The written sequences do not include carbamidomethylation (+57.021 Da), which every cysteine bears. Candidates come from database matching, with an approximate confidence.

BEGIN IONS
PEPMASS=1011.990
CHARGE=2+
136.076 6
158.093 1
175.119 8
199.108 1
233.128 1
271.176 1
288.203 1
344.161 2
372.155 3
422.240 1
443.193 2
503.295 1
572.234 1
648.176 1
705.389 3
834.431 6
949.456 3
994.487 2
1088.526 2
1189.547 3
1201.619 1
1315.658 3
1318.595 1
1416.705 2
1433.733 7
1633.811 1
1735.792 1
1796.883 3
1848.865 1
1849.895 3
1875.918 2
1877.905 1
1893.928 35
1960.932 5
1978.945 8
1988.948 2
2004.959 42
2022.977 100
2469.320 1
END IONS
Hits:
- EPYAETNLRDETTTNIR, 99%
Chemical formula: C84H135N25O33
Calculated monoisotopic mass: 2021.9654 Da
Cleavages seen: 10 of 16
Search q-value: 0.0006
Order not fixed by the main ion series: A4-E5, T6-R9, T14-N15
Peak annotations:
mz,ion
136.076,Y immonium
158.093,y1-NH3
175.119,y1
199.108,a2
271.176,y2-NH3
288.203,y2
372.155,b3-H2O
443.193,b4-H2O
503.295,y4
572.234,b5-H2O
705.389,y6
834.431,y7
949.456,y8
1088.526,y9-NH3
1189.547,b10
1201.619,y10-NH3
1315.658,y11-NH3
1318.595,b11
1416.705,y12-NH3
1433.733,y12
1633.811,y14
1796.883,y15
1848.865,b16
1875.918,y16-H2O
1893.928,y16
2022.977,parent

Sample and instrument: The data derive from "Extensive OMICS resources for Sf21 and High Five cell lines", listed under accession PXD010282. The study's record names Spodoptera frugiperda and Trichoplusia ni. Sample details: strain: Sf21; material: cells; extract: tryptic peptides, high pH reversed-phase prefractionated; method: MaxQuant Andromeda peak list, HCD FTMS. Enzymatic digestion was performed using trypsin. Fragment m/z values are singly charged equivalents where a charge could be assigned, and as recorded otherwise.